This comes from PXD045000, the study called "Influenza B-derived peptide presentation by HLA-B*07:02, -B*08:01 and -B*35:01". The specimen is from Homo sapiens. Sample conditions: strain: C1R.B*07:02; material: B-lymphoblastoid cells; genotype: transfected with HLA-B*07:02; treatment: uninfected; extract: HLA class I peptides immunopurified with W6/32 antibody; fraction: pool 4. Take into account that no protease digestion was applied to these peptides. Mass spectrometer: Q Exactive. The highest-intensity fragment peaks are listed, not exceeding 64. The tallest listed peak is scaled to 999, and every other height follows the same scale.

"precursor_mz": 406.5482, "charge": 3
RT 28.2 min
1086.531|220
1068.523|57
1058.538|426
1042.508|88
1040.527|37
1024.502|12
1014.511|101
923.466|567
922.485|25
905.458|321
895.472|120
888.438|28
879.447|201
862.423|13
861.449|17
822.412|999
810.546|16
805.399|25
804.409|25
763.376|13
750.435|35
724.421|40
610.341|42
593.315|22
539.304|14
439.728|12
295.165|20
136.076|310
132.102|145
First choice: RPREAPDTYL
Confidence: 99%
PTMs: none; Monoisotopic mass: 1216.6200 Da; Explained intensity: 59%; Source protein: NF-kappa-B inhibitor beta (NFKBIB, Q15653); Taxon: Homo sapiens; Stretches of unproven order: R1-E4, P6-T8
Peak labels:
1086.531|220 b(9)
1068.523|57 b(9)-H2O
1058.538|426 a(9)
1042.508|88 ?
1040.527|37 ?
1024.502|12 ?
1014.511|101 ?
923.466|567 b(8)
922.485|25 ?
905.458|321 b(8)-H2O
895.472|120 a(8)
888.438|28 ?
879.447|201 ?
862.423|13 ?
861.449|17 ?
822.412|999 ?
810.546|16 ?
805.399|25 b(7)-NH3
804.409|25 b(7)-H2O
763.376|13 ?
750.435|35 ?
724.421|40 ?
610.341|42 b(5)
593.315|22 b(5)-NH3
539.304|14 b(4)
439.728|12 ?
295.165|20 y(2)
136.076|310 immonium Y
132.102|145 y(1)